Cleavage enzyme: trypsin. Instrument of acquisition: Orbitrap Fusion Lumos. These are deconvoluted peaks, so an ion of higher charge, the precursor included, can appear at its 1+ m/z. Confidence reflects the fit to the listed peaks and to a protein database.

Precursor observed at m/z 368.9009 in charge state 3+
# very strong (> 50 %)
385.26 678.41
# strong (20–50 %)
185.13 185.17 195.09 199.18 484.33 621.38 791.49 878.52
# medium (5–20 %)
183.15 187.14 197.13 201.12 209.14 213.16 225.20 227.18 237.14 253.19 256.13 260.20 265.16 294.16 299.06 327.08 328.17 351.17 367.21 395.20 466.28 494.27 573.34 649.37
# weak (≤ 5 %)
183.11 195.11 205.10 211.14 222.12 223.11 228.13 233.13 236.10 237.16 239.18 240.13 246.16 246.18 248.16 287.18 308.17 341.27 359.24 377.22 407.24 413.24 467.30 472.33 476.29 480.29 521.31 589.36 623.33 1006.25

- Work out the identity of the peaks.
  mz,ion
385.26,y(3)
484.33,y(4)
678.41,y(6)
791.49,y(7)
878.52,y(8)
227.18,b(2)
467.30,y(4)-NH3
199.18,a(2)
183.11,int(IS-H2O)
183.15,int(PI-CO)
195.09,int(GH)
197.13,int(VP)
201.12,int(IS)
209.14,int(HV-CO)
211.14,int(PI)
237.14,int(HV)
294.16,int(GHV)
308.17,int(LGH)
395.20,int(SLGH)
407.24,int(LGHV)

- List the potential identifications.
  LISLGHVPIR
Chance of being right: 99%

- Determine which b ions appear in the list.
  b2.

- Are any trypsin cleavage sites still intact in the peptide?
  No missed sites.